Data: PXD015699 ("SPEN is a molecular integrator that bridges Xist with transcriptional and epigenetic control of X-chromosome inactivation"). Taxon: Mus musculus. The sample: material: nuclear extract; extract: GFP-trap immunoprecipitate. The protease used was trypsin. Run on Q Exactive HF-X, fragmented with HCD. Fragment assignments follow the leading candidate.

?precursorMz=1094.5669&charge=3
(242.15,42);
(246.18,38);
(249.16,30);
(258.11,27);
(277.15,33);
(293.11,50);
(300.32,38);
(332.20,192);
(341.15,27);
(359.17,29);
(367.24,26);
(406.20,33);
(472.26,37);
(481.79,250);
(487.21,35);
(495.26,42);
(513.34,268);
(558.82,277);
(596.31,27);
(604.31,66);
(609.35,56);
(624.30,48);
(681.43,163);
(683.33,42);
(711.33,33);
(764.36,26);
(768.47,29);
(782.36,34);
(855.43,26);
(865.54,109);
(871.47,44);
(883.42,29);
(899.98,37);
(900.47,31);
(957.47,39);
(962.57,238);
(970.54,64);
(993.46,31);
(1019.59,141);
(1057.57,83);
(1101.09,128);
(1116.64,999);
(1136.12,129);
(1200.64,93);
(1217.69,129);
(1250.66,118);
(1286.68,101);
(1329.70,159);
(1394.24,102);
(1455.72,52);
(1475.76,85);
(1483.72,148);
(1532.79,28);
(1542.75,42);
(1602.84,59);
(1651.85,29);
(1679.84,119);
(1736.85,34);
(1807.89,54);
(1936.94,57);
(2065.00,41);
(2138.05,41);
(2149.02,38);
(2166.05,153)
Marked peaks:
* 246.18 = y2
* 249.16 = internal LY-CO
* 258.11 = internal EQ
* 277.15 = internal LY
* 293.11 = internal YE
* 332.20 = b3
* 367.24 = internal PGLV
* 406.20 = internal LYE
* 481.79 = y10++
* 495.26 = b4
* 513.34 = y5
* 558.82 = y12++
* 596.31 = a5
* 609.35 = y13++
* 624.30 = b5
* 681.43 = y7
* 683.33 = b13-NH3++
* 764.36 = b7-H2O
* 768.47 = y8
* 883.42 = b8
* 899.98 = y19++
* 962.57 = y10
* 993.46 = b9-H2O
* 1019.59 = y11
* 1116.64 = y12
* 1136.12 = y24++
* 1217.69 = y13
* 1250.66 = y26++
* 1329.70 = y28++
* 1455.72 = a14
* 1475.76 = y30++
* 1483.72 = b14
* 1602.84 = y17
* 1651.85 = a16
* 1679.84 = b16
* 1736.85 = b17
* 1807.89 = b18
* 1936.94 = b19
* 2065.00 = b20
* 2138.05 = a21
* 2149.02 = b21-NH3
* 2166.05 = b21
First choice: AFLYESATQASGRTPVGAEQTPGPPSPAPGLVK
Est. probability: 99%
Lower-ranked matches: none in contention
Modified residues: none; Theoretical neutral mass: 3280.6728 Da; Mass error: +1.8 ppm; Explained intensity: 79%; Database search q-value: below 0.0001; Source protein: Histone-lysine N-methyltransferase, H3 lysine-36 specific (Nsd1, O88491); Neutral mass: 3280.679 Da